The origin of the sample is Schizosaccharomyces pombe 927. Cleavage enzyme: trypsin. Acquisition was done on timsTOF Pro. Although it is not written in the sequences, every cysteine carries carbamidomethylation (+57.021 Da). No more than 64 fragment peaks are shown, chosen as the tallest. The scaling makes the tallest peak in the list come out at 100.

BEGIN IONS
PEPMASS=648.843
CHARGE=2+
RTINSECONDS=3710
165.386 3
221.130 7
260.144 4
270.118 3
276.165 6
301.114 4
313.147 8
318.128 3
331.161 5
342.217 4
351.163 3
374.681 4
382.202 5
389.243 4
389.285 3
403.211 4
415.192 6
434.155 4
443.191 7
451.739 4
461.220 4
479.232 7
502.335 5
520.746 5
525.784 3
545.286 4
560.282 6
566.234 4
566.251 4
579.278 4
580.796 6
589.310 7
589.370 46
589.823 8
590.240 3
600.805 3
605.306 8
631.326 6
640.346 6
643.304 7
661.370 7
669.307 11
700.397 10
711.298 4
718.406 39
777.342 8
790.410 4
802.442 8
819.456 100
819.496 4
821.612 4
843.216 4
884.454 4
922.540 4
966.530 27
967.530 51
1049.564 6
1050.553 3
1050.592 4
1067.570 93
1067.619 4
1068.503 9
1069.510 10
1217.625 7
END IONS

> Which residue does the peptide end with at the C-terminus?
R, arginine.

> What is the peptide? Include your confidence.
TQTFTESLITR 0.99

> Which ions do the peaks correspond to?
819.456: y7
1067.570: y9
589.370: y5
718.406: y6
966.530: y8
700.397: y6-H2O
313.147: b3-H2O
802.442: y7-NH3
777.342: b7-H2O
589.310: y10-H2O++
276.165: y2
1049.564: y9-H2O
331.161: b3
502.335: y4
579.278: b5
318.128: internal TES
1050.553: y9-NH3
525.784: y9-NH3++